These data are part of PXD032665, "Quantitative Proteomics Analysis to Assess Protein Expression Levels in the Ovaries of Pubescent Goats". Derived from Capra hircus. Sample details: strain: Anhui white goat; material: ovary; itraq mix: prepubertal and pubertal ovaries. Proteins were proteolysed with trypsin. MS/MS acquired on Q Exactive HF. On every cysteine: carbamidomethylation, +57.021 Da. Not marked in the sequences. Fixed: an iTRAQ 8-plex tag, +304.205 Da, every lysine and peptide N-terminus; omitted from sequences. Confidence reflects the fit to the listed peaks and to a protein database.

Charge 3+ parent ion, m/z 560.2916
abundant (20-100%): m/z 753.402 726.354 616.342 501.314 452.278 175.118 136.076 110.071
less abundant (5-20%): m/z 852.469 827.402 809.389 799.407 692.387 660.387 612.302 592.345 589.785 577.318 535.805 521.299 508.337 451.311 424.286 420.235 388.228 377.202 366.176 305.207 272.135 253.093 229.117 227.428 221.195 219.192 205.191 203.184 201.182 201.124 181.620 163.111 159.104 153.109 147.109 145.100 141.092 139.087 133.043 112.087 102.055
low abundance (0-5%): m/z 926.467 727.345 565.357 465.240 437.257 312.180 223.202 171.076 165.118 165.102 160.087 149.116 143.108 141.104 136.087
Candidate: FCNTVHDIVNR (0.99)
Modifications: only the fixed ones; Chemical formula: C65[13C]7H115N22[15N]O21S; Calculated mass: 1677.8564 Da; Mass error: -2.0 ppm; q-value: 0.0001; Taxon: Capra hircus; Neutral mass: 1677.853 Da
Assigned peaks:
- y1, 175.118
- y3, 388.228
- y4, 501.314
- y5, 616.342
- y6, 753.402
- y6 2+, 377.202
- y7, 852.469
- b1, 452.278
- b2, 612.302
- b3, 726.354
- b4, 827.402
- b5, 926.467
- b7 2+, 589.785
- y2-NH3, 272.135
- b4-H2O, 809.389
- a1, 424.286
- a4, 799.407
- int TV, 201.124
- int DI, 229.117
- int HD, 253.093
- int HDI, 366.176
- imm H, 110.071
- imm R-NH3, 112.087
- imm C(cam), 133.043